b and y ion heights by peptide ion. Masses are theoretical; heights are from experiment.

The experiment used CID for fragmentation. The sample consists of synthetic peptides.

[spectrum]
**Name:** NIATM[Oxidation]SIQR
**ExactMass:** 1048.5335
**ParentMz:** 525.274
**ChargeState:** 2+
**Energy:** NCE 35
175.119 ... 40 [y1]
228.134 ... 300 [b2]
299.171 ... 110 [b3]
303.178 ... 70 [y2]
400.219 ... 40 [b4]
411.711 ... 60 [y7 2+]
416.262 ... 20 [y3]
468.253 ... 50 [y8 2+]
503.294 ... 100 [y4]
547.254 ... 20 [b5]
650.329 ... 90 [y5]
747.371 ... 30 [b7]
751.377 ... 300 [y6]
822.414 ... 1000 [y7]
875.429 ... 50 [b8]

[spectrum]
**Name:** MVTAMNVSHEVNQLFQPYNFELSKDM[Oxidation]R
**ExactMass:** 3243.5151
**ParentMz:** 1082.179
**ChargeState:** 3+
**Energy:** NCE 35
322.154 ... 109 [y2]
437.181 ... 36 [y3]
521.255 ... 18 [y8 2+]
534.241 ... 36 [b5]
600.281 ... 36 [b11 2+]
648.284 ... 36 [b6]
652.308 ... 91 [y5]
657.302 ... 73 [b12 2+]
659.808 ... 36 [y10 2+]
708.335 ... 473 [y11 2+]
721.332 ... 382 [b13 2+]
747.353 ... 91 [b7]
765.392 ... 109 [y6]
772.364 ... 91 [y12 2+]
777.874 ... 255 [b14 2+]
834.385 ... 91 [b8]
845.898 ... 146 [y13 2+]
851.408 ... 73 [b15 2+]
894.435 ... 146 [y7]
902.440 ... 91 [y14 2+]
915.437 ... 91 [b16 2+]
963.964 ... 255 [b17 2+]
966.470 ... 18 [y15 2+]
971.444 ... 164 [b9]
1023.491 ... 182 [y16 2+]
1041.503 ... 182 [y8]
1045.495 ... 109 [b18 2+]
1073.025 ... 109 [y17 2+]
1100.486 ... 91 [b10]
1102.517 ... 18 [b19 2+]
1137.547 ... 146 [y18 2+]
1155.546 ... 109 [y9]
1176.051 ... 109 [b20 2+]
1199.555 ... 236 [b11]
1206.076 ... 182 [y19 2+]
1240.572 ... 73 [b21 2+]
1249.592 ... 618 [y20 2+]
1297.114 ... 55 [b22 2+]
1299.126 ... 200 [y21 2+]
1313.598 ... 109 [b12]
1318.610 ... 127 [y10]
1340.630 ... 36 [b23 2+]
1356.148 ... 309 [y22 2+]
1404.678 ... 18 [b24 2+]
1415.662 ... 818 [y11]
1421.668 ... 182 [y23 2+]
1441.656 ... 182 [b13]
1457.187 ... 18 [y24 2+]
1462.191 ... 1000 [b25 2+]
1543.721 ... 146 [y12]
1554.740 ... 200 [b14]
1557.245 ... 55 [y26 2+]
1690.789 ... 55 [y13]
1701.809 ... 200 [b15]
1829.867 ... 382 [b16]

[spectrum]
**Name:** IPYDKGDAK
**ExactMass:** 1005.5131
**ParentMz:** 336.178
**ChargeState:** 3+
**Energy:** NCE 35
211.144 ... 20 [b2]
218.150 ... 110 [y2]
390.198 ... 10 [y4]
395.193 ... 120 [b7 2+]
398.695 ... 80 [y7 2+]
447.222 ... 1000 [y8 2+]

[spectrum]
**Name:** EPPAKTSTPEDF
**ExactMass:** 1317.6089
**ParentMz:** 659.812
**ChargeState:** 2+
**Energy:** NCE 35
227.103 ... 180 [b2]
281.113 ... 10 [y2]
395.193 ... 20 [b4]
410.156 ... 20 [y3]
507.209 ... 530 [y4]
519.759 ... 90 [b10 2+]
523.287 ... 50 [b5]
546.764 ... 350 [y10 2+]
577.272 ... 750 [b11 2+]
595.290 ... 80 [y11 2+]
608.256 ... 70 [y5]
624.335 ... 60 [b6]
695.288 ... 20 [y6]
711.367 ... 20 [b7]
796.336 ... 40 [y7]
812.415 ... 250 [b8]
924.431 ... 30 [y8]
1038.510 ... 30 [b10]
1092.521 ... 1000 [y10]
1153.537 ... 30 [b11]

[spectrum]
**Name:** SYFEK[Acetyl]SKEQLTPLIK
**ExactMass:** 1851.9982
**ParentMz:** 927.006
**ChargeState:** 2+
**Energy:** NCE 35
260.197 ... 20 [y2]
373.281 ... 40 [y3]
398.171 ... 50 [b3]
406.766 ... 10 [y7 2+]
470.334 ... 1000 [y4]
471.287 ... 90 [y8 2+]
527.214 ... 90 [b4]
535.334 ... 10 [y9 2+]
571.381 ... 290 [y5]
578.850 ... 10 [y10 2+]
585.277 ... 20 [b9 2+]
641.819 ... 40 [b10 2+]
663.903 ... 200 [y11 2+]
684.465 ... 150 [y6]
692.343 ... 100 [b11 2+]
697.319 ... 150 [b5]
728.424 ... 170 [y12 2+]
740.870 ... 180 [b12 2+]
784.351 ... 110 [b6]
797.412 ... 140 [b13 2+]
801.959 ... 540 [y13 2+]
812.524 ... 200 [y7]
853.954 ... 110 [b14 2+]
883.490 ... 60 [y14 2+]
912.446 ... 110 [b7]
941.567 ... 310 [y8]
1041.489 ... 220 [b8]
1069.662 ... 310 [y9]
1156.694 ... 720 [y10]
1169.547 ... 180 [b9]
1282.631 ... 430 [b10]
1326.799 ... 210 [y11]
1383.679 ... 900 [b11]
1455.842 ... 90 [y12]
1480.732 ... 20 [b12]
1593.816 ... 140 [b13]
1602.910 ... 30 [y13]
1706.900 ... 120 [b14]

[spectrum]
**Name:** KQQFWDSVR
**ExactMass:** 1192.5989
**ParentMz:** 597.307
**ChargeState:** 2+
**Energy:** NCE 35
175.119 ... 50 [y1]
257.161 ... 120 [b2]
274.187 ... 40 [y2]
361.219 ... 950 [y3]
385.219 ... 50 [b3]
405.201 ... 40 [y6 2+]
460.717 ... 40 [b7 2+]
476.246 ... 380 [y4]
532.288 ... 60 [b4]
533.259 ... 220 [y8 2+]
662.326 ... 550 [y5]
718.367 ... 60 [b5]
809.394 ... 690 [y6]
833.394 ... 620 [b6]
920.426 ... 280 [b7]
937.453 ... 1000 [y7]
1019.495 ... 90 [b8]
1065.511 ... 800 [y8]

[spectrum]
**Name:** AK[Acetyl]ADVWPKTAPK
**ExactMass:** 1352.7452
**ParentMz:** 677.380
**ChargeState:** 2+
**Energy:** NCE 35
242.150 ... 220 [b2]
244.166 ... 160 [y2]
313.187 ... 160 [b3]
315.203 ... 70 [y3]
357.184 ... 100 [b6 2+]
405.711 ... 20 [b7 2+]
414.242 ... 20 [y7 2+]
416.250 ... 80 [y4]
428.214 ... 200 [b4]
463.777 ... 50 [y8 2+]
469.758 ... 10 [b8 2+]
520.282 ... 20 [b9 2+]
521.290 ... 30 [y9 2+]
527.282 ... 280 [b5]
544.345 ... 80 [y5]
555.801 ... 40 [b10 2+]
556.809 ... 160 [y10 2+]
604.327 ... 180 [b11 2+]
641.398 ... 1000 [y6]
641.861 ... 230 [y11 2+]
713.362 ... 300 [b6]
810.414 ... 40 [b7]
827.477 ... 850 [y7]
926.546 ... 380 [y8]
938.509 ... 20 [b8]
1039.557 ... 100 [b9]
1041.573 ... 410 [y9]
1110.594 ... 450 [b10]
1112.610 ... 710 [y10]
1207.647 ... 40 [b11]